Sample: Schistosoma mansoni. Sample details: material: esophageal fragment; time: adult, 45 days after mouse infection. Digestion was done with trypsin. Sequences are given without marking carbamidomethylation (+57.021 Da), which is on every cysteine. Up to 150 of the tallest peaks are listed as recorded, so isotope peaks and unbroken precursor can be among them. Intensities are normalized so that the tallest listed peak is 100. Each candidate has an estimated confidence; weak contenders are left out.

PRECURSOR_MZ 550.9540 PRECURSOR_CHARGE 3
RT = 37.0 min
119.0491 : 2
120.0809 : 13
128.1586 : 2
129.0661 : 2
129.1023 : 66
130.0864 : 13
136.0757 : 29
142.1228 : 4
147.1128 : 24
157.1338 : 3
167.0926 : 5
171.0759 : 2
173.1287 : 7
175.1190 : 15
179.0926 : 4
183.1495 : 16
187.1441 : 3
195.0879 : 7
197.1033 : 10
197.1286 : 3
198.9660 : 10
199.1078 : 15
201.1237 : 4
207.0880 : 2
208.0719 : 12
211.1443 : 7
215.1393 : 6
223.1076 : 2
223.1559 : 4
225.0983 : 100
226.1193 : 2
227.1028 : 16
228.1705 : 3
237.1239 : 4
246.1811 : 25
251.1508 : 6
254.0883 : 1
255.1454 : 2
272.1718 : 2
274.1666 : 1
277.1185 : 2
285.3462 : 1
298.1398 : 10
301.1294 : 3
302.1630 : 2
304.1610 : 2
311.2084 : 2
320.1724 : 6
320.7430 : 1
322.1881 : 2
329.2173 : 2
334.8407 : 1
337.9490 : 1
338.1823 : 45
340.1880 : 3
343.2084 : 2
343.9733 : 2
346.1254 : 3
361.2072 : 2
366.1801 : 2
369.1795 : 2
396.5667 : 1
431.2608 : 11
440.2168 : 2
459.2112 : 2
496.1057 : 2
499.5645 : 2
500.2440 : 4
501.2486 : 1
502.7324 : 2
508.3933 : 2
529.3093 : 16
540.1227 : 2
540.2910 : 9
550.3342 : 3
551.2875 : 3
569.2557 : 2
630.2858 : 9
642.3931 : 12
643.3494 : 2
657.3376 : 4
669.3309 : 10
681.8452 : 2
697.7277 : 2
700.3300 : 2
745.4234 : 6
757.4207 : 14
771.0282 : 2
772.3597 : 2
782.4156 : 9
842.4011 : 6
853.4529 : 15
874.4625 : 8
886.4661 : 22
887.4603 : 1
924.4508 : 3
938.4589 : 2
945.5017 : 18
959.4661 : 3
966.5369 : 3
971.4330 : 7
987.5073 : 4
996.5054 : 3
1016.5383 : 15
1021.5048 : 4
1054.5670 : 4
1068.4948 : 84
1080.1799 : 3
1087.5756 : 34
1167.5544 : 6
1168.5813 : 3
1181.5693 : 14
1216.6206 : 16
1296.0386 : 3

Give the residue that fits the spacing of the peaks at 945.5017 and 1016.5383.
gap=71.0366; residue=alanine (A); residue mass=71.0371

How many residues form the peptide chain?
Residues: 15.

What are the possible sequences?
SHLPEAAAEIRDDVK
Assignment confidence: very high
Close rivals: nothing close

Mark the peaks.
129.1023	y1-H2O
130.0864	y1-NH3
147.1128	y1
197.1033	a2
207.0880	b2-H2O
225.0983	b2
228.1705	y2-H2O
246.1811	y2
298.1398	internal-PEA
320.1724	b3-H2O
338.1823	b3
340.1880	internal-LPE
361.2072	y3
369.1795	internal-PEAA
440.2168	internal-PEAAA
459.2112	y4-NH3
500.2440	internal-IRDD
501.2486	internal-IRDD+i
569.2557	internal-PEAAAE
657.3376	y12^2
745.4234	y6
782.4156	y14^2
874.4625	y7
945.5017	y8
1016.5383	y9
1087.5756	y10
1216.6206	y11